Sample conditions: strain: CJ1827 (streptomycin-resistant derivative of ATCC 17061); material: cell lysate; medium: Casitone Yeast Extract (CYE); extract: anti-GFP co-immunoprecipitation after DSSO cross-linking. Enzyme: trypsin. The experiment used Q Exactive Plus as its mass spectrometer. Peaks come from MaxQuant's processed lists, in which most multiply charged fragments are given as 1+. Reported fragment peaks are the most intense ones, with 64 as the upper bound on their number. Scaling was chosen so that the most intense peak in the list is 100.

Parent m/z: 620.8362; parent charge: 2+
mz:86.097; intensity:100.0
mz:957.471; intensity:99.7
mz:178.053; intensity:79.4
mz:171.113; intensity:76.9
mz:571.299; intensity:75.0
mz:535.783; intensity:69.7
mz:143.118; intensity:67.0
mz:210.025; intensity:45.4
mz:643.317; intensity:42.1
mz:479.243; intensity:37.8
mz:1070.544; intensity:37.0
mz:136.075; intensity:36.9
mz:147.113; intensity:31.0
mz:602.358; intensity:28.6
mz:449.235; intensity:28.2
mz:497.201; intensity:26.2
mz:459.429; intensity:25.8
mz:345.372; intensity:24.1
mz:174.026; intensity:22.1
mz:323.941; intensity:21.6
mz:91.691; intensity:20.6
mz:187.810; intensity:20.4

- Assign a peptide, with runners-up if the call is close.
  VAISNLH(+57.02)SNTK (90%)

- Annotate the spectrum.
  147.113: y(1)+
449.235: y(4)+
643.317: y(5)+
957.471: y(8)+
479.243: y(8)++
1070.544: y(9)+
535.783: y(9)++
571.299: y(10)++
171.113: b(2)+
143.118: a(2)+
86.097: L/I immonium

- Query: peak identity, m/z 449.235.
  The signal at m/z 449.235 corresponds to y(4)+, namely the last 4 residues (SNTK), charge 1+.

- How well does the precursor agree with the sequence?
  With a calculated m/z of 620.8359, the error comes to +0.6 ppm.

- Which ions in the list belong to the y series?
  y1, y4, y5, y8, y9 and y10.